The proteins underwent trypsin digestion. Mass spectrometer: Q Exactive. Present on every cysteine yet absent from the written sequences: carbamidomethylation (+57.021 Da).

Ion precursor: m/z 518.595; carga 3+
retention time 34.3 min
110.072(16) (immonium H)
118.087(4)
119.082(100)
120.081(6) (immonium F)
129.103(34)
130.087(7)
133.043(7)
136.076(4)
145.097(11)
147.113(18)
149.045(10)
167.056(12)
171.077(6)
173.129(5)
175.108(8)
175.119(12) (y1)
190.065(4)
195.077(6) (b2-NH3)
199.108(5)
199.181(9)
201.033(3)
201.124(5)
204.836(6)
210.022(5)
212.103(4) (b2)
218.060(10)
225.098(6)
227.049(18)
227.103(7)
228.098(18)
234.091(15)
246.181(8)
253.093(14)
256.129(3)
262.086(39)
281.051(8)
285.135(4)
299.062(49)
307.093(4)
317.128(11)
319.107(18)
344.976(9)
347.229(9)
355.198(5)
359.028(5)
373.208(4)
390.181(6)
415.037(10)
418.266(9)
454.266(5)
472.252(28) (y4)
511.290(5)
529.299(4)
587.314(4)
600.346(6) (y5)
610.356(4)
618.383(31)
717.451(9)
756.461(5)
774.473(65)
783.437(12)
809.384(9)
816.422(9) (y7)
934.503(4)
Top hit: NPEIFHSEKPAER
Probability correct: 90%
Other contenders: none close
Modifications: none | Calculated mass: 1552.7634 Da | Share of listed intensity explained: 11% | Backbone bonds with an ion: 5 of 12 | Measured neutral mass: 1552.763 Da